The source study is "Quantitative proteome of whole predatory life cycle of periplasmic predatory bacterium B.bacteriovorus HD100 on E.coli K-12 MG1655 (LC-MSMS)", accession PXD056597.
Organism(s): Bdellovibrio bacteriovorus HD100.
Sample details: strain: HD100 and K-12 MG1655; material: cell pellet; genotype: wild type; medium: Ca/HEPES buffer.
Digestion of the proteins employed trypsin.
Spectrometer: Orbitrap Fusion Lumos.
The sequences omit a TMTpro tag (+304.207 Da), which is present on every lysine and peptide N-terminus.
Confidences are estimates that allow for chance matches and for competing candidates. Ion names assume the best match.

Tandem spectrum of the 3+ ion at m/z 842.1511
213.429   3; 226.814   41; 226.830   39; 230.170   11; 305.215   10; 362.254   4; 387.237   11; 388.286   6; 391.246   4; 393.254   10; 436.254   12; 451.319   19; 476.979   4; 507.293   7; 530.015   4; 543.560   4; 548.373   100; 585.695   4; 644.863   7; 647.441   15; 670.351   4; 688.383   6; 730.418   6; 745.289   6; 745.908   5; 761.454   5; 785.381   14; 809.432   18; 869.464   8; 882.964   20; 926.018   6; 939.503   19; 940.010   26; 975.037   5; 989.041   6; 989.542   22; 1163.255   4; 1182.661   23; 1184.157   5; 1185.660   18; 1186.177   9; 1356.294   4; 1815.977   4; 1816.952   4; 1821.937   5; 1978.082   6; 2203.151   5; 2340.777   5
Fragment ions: intact tag 305.215, b1 436.254, y1 451.319, b2 507.293, y2 548.373, b6++ 644.863, y3 647.441, b3 670.351, b7++ 688.383, b4 785.381, b10++ 809.432, b11++ 882.964, b12++ 939.503, b12++ isotope 940.010, b13++ 989.041
Rank 1: MAYDKASGGQFIVPK
Confidence: 0.99
Calculated monoisotopic mass: 2523.4341 Da
Error: -1.0 ppm
Matched intensity: 49%
Cleavages seen: 11 of 14
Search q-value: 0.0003
Precursor neutral mass: 2523.431 Da
Order taken from the database: K5-A6, G8-Q10